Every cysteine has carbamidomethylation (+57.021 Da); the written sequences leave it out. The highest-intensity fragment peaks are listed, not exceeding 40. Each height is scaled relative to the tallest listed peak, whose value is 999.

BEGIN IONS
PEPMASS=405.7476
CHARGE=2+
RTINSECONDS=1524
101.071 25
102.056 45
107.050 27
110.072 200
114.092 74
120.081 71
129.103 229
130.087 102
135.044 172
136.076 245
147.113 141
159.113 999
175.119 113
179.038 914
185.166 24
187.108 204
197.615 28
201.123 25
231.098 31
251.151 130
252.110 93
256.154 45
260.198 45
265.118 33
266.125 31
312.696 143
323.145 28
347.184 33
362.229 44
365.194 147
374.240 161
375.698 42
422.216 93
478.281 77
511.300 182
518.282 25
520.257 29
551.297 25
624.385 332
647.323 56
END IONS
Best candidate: SVLHNLK [almost certain]
Modified residues: none; Chemical formula: C36H63N11O10; Calculated mass: 809.4759 Da; Mass error: +5.8 ppm; Share of listed intensity explained: 60%; Cleavages seen: 6 of 6; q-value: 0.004
Annotated peaks:
ion	m/z
H immonium	110.072
y1-H2O	129.103
y1-NH3	130.087
y1	147.113
a2	159.113
b2	187.108
internal LH	251.151
internal HN	252.110
y4++	256.154
y2	260.198
y5++	312.696
y6++	362.229
internal LHN	365.194
y3	374.240
internal LHNL	478.281
y4	511.300
b5	551.297
y5	624.385

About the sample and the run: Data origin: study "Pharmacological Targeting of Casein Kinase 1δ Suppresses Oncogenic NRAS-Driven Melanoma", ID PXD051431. Sample organism: Homo sapiens. Experimental condition: strain: SK-MEL-103; material: cells; treatment: bait: FLAG-S-NRAS Q61R; extract: tandem affinity purification (anti-FLAG then S-protein). Enzyme used for proteolysis: trypsin. Instrument: Q Exactive (fragmentation by HCD).